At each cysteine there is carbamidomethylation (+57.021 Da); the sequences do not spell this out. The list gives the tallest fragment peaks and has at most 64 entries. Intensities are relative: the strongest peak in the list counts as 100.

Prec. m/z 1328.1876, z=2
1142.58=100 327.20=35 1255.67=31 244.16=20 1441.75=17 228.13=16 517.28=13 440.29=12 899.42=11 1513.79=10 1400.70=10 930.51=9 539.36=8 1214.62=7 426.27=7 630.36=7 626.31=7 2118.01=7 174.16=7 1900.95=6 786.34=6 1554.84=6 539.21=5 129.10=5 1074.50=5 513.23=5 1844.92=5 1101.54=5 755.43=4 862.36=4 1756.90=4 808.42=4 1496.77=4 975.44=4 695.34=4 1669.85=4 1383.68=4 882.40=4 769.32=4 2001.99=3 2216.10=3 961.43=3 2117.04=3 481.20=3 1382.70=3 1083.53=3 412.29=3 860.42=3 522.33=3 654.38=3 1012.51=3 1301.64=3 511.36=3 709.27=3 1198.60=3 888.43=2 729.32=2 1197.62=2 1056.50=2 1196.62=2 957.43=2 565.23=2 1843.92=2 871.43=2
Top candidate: LNVIVDTGSSDLWIPDSNVICIPK
Confidence: firm, 99%
PTMs: only the fixed ones; Calculated monoisotopic mass: 2654.3626 Da; Explained intensity: 80%; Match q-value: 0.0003; Protein match: Secreted aspartic protease 5 (SAP5, P43094); Species: Candida albicans; Order not shown by the fragments: L1-N2, P15-D16, S17-V19, C21-I22, P23-K24
What each peak is: 129.10 y1-H2O; 228.13 b2; 244.16 y2; 327.20 b3; 412.29 a4; 426.27 int NVIV; 440.29 b4; 511.36 a5; 513.23 int PDSNV; 517.28 y4; 522.33 b5-NH3; 539.36 b5; 626.31 int PDSNVI; 630.36 y5; 654.38 b6; 755.43 b7; 930.51 y8; 1083.53 b11-H2O; 1101.54 b11; 1142.58 y10; 1196.62 b12-H2O; 1197.62 b12-H2O M+1; 1214.62 b12; 1255.67 y11; 1382.70 b13-H2O; 1383.68 b13-NH3; 1400.70 b13; 1441.75 y12; 1496.77 b14-NH3; 1513.79 b14; 1554.84 y13; 1669.85 y14; 1756.90 y15; 1843.92 y16; 1844.92 y16 M+1; 1900.95 y17; 2001.99 y18; 2216.10 y20

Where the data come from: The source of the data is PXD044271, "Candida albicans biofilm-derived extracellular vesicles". Taxonomy: Candida albicans. Sample details: strain: SC5314; material: biofilm-derived extracellular vesicles; medium: RPMI 1640 with HEPES; time: 48 h biofilm growth. The proteins had been digested by trypsin. Acquisition was done on Q Exactive HF.